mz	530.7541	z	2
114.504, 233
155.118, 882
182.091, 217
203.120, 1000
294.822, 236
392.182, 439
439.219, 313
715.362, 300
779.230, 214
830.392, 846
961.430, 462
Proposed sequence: VMDYLYEK
Conf.: 99%
Elemental formula: C49H73N9O15S
Calculated monoisotopic mass: 1059.4947 Da
Matched intensity: 65%
Cleavages seen: 4 of 7
Species: Eubacterium maltosivorans
Precursor neutral mass: 1059.494 Da
Fragment matches: 439.219 = y3 | 715.362 = y5 | 830.392 = y6 | 961.430 = y7 | 203.120 = a2 | 392.182 = int(DYL)

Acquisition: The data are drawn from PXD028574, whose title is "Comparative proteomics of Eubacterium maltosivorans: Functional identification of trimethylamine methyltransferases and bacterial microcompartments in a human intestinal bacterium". Sample origin: Eubacterium maltosivorans. The sample: material: cells; medium: basal medium with 2.5 g/L peptone and 2.5 g/L yeast extract; treatment: betaine; dose: 20 mM; time: late exponential phase. enzyme=trypsin. Note that the data were acquired on Orbitrap Exploris 480 with HCD fragmentation.